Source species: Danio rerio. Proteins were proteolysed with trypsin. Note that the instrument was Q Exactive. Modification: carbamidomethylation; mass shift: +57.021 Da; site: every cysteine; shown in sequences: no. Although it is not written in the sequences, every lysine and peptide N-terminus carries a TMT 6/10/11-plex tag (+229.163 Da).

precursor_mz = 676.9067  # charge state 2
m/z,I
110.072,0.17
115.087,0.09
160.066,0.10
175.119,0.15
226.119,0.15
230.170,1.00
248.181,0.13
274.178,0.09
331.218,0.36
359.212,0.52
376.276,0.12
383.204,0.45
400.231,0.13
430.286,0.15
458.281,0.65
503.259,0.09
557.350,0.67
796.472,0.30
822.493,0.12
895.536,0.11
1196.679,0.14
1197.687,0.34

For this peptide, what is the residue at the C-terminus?
Arginine, written R.

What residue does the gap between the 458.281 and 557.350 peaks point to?
Spacing 99.069 -> valine (V), residue mass 99.068.

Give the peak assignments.
175.119 y1 +R, 400.231 y3 +PQ, 796.472 y7, 895.536 y8 +V, 359.212 b1 +E, 458.281 b2 +V, 557.350 b3 +V, 383.204 y3-NH3, 822.493 b6-H2O, 331.218 a1, 430.286 a2, 226.119 internal-PQ, 230.170 tag ion

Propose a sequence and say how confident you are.
* EVVPVSIPQR | 99%

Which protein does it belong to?
Acetyl-CoA acetyltransferase, mitochondrial (acat1, Q6AZA0), residues 227 to 236.

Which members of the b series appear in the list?
b1, b2 and b3.

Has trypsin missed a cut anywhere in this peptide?
None present.